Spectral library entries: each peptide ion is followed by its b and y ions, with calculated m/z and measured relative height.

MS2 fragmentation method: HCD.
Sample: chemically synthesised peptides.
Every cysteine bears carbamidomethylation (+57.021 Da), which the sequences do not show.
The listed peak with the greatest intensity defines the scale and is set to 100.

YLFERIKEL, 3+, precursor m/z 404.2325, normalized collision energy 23
132.102 3 y1
261.145 1 y2
277.155 7 b2
329.716 1 y5(2+)
394.237 4 y6(2+)
411.729 2 b6(2+)
467.771 100 y7(2+)
502.324 1 y4
524.313 63 y8(2+)
540.298 2 b8(2+)
658.425 1 y5
787.467 9 y6
822.451 1 b6
934.536 3 y7

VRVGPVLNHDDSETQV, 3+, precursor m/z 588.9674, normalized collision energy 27
118.086 14 y1
246.145 7 y2
255.163 1 b5(2+)
256.177 1 b2
304.698 1 b6(2+)
347.193 2 y3
355.245 1 b3
361.240 1 b7(2+)
412.267 1 b4
486.791 3 b9(2+)
544.304 7 b10(2+)
601.817 22 b11(2+)
608.388 6 b6
645.333 29 b12(2+)
709.855 100 b13(2+)
721.472 4 b7
760.379 44 b14(2+)
824.408 28 b15(2+)
835.515 4 b8
972.574 1 b9
1087.601 1 b10

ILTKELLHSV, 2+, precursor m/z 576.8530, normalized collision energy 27
118.086 8 y1
205.118 30 y2
227.175 54 b2
328.223 14 b3
342.177 32 y3
455.261 14 y4
463.769 70 y8(2+)
474.797 65 b8(2+)
518.313 30 b9(2+)
568.345 87 y5
585.361 11 b5
697.388 28 y6
698.445 20 b6
811.529 48 b7
825.483 29 y7
926.531 100 y8
948.588 16 b8
1039.615 14 y9

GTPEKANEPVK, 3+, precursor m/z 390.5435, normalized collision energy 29
147.113 65 y1
159.076 60 b2
246.181 11 y2
343.234 64 y3
393.229 8 y7(2+)
457.751 7 y8(2+)
506.277 100 y9(2+)
586.320 9 y5
657.357 55 y6
785.452 50 y7
914.494 26 y8